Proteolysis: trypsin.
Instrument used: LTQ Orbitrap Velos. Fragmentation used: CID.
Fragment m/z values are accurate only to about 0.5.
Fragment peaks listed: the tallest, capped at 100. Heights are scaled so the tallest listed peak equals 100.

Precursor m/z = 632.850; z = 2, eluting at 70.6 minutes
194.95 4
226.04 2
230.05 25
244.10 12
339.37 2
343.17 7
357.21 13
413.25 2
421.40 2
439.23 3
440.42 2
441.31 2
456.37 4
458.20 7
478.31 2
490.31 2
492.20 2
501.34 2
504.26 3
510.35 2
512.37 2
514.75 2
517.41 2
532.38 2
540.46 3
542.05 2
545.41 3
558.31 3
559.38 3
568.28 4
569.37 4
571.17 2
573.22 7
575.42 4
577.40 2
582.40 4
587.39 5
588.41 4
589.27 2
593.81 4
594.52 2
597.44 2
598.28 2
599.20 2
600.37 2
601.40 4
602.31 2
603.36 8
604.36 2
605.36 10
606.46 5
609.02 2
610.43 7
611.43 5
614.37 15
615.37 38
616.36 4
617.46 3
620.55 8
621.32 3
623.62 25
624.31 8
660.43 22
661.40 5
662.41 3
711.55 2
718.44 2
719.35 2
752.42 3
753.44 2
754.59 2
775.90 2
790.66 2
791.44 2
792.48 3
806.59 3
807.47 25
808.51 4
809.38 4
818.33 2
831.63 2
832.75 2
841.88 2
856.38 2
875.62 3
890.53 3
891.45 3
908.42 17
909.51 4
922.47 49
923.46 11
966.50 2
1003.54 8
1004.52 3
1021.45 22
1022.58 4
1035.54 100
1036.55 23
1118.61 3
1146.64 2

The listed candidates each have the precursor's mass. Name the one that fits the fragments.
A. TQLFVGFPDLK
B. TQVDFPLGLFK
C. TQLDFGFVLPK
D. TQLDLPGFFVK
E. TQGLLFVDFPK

TQLDFGFVLPK, candidate C. Matching b and y ions: 10 for A, 5 for B, 18 for C, 11 for D and 9 for E.

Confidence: very high, 99%
Peak labels:
b2	230.05
y2	244.10
b3	343.17
y3	357.21
y4-17	439.23
y4	456.37
b4	458.20
y5	603.36
y5 isotope	604.36
b5	605.36
b5 isotope	606.46
prec-18^2	623.62
y6	660.43
y6 isotope	661.40
y7	807.47
y7 isotope	808.51
b7	809.38
b8	908.42
b8 isotope	909.51
y8	922.47
y8 isotope	923.46
b9-18	1003.54
b9	1021.45
b9 isotope	1022.58
y9	1035.54
y9 isotope	1036.55
b10	1118.61